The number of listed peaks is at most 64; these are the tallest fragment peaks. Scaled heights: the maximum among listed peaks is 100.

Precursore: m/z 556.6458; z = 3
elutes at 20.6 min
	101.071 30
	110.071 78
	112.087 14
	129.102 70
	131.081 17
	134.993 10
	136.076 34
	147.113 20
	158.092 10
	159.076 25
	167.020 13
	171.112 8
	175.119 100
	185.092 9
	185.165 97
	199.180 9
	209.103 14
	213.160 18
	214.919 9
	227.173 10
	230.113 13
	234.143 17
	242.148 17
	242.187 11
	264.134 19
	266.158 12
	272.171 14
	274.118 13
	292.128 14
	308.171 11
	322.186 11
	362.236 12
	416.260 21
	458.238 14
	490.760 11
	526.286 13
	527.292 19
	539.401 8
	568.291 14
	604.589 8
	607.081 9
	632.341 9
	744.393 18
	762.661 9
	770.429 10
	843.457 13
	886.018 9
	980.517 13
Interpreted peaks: y1 +K = 147.113 | y2 +S = 234.143 | y3 +K = 362.236 | y7 = 744.393 | y8 +V = 843.457 | y9 +H = 980.517 | y9 2+ = 490.760 | y10 2+ +A = 526.286 | b2 +VI = 213.160 | y1-H2O = 129.102 | a2 = 185.165 | int(AHV) = 308.171 | int(LAH) = 322.186 | Q immonium = 101.071 | H immonium = 110.071 | Y immonium = 136.076
Proposed peptide: VIQYLAHVASSHKSK (99%)
Mods: none | Precursor mass error: +0.0 ppm | Share of listed intensity explained: 49% | Cleavages seen: 8 of 14 | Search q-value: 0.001 | Protein match: Myosin-9 (Myh9, Q8VDD5) | Location: 187-201 | Species: Mus musculus | Measured neutral mass: 1666.916 Da | Order not shown by the fragments: V1-I2, Q3-L5, A9-H12

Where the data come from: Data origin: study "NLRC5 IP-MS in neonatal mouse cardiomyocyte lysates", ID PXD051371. The sample under study is from Mus musculus. Digestion: trypsin. The instrument was Q Exactive HF, and the fragmentation method was HCD.